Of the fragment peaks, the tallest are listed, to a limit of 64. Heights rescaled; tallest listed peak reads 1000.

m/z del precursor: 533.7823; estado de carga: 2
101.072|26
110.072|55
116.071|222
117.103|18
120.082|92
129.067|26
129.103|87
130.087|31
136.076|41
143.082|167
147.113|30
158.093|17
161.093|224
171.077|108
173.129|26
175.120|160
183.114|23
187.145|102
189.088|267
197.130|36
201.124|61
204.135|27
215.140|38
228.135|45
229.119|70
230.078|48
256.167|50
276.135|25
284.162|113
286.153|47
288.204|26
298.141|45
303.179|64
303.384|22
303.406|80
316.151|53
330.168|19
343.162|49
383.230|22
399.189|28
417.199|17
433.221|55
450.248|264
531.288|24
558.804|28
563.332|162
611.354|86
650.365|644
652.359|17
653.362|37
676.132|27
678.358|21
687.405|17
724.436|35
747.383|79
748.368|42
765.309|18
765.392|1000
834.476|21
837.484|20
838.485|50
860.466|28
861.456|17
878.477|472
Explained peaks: [(175.120, "y1 +R"), (303.179, "y2 +Q"), (450.248, "y3 +F"), (563.332, "y4 +I"), (650.365, "y5 +S"), (765.392, "y6 +D"), (878.477, "y7 +I"), (189.088, "b2 +ST"), (417.199, "b4 +ID"), (158.093, "y1-NH3"), (286.153, "y2-NH3"), (433.221, "y3-NH3"), (747.383, "y6-H2O"), (748.368, "y6-NH3"), (860.466, "y7-H2O"), (861.456, "y7-NH3"), (171.077, "b2-H2O"), (284.162, "b3-H2O"), (399.189, "b4-H2O"), (161.093, "a2"), (173.129, "internal SI-CO"), (183.114, "internal SI-H2O"), (187.145, "internal TI-CO"), (197.130, "internal TI-H2O"), (201.124, "internal SI"), (215.140, "internal TI"), (229.119, "internal ID"), (276.135, "internal FQ"), (298.141, "internal IDS-H2O"), (316.151, "internal IDS"), (330.168, "internal TID"), (101.072, "Q immonium"), (120.082, "F immonium")]
Peptide call: STIDSIFQR 0.99
Mods: none
Formula: C46H75N13O16
Theoretical neutral mass: 1065.5455 Da
Matched intensity: 75%
Cleavages seen: 7 of 8
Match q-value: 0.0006
Source protein: Adenylate kinase 2 (Ak2, Q9U915)
Protein positions: 224-232
Taxon: Drosophila melanogaster
Order not shown by the fragments: S1-T2

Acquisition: The analysed material came from Drosophila melanogaster. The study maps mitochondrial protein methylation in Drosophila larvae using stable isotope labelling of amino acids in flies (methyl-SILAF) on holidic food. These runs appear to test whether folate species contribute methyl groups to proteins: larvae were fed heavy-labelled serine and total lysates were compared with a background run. The peptides come from proteins digested with trypsin. Fragmentation was carried out by HCD.